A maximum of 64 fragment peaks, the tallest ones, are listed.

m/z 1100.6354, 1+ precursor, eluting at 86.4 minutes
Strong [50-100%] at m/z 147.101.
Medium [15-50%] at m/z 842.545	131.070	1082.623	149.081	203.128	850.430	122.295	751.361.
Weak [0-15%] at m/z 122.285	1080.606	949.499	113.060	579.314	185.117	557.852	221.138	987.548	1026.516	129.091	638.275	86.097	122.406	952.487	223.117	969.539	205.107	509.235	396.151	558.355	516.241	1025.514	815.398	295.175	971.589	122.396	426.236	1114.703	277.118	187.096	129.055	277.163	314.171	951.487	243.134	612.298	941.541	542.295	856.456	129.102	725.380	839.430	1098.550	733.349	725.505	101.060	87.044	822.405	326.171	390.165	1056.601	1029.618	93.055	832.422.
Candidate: EETRLLNIL
Estimated confidence: confident, 99%
Alternatives: none
Formula: C48H85N13O16
Mass error: +4.0 ppm
Matched intensity: 17%
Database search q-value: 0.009
Peak labels: 842.545 [y7], 971.589 [y8], 516.241 [b4], 856.456 [b7], 969.539 [b8], 612.298 [b5-NH3], 725.380 [b6-NH3], 839.430 [b7-NH3], 941.541 [a8], 1082.623 [precursor-H2O], 86.097 [imm L/I]

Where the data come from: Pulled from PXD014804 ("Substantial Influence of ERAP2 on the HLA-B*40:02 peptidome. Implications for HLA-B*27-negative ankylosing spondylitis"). The sample was prepared from Homo sapiens. Recorded for this sample: strain: HMy2.C1R transfected with HLA-B*40:02; material: B lymphoblastoid cells; extract: HLA class I-bound peptides (W6/32 immunoaffinity, acid elution). Data were acquired on peptides that had not been treated with a protease. Acquired on Q Exactive with HCD.